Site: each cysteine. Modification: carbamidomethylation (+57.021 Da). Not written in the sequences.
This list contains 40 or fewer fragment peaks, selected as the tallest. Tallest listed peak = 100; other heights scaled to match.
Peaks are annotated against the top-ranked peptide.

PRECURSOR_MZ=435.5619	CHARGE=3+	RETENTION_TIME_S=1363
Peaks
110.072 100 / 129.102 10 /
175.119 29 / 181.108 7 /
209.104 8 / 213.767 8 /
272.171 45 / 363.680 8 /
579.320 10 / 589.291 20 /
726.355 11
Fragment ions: y1 +R (175.119); y5 (589.291); y6 +H (726.355); y6++ (363.680); b2 +HA (209.104); b6 (579.320); a2 (181.108); imm. H (110.072)
Likeliest peptide: HAGSILHTSPER
P(correct): 90%
Modified residues: none
Chemical formula: C55H89N19O18
Matched intensity: 75%
Bonds covered: 4 of 11
Order taken from the database: H1-A2, G3-L6, T8-E11

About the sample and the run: Biological source: Microbacterium sp. Experimental condition: strain: Viu2A. The sample was digested using trypsin. Measured on Q Exactive HF.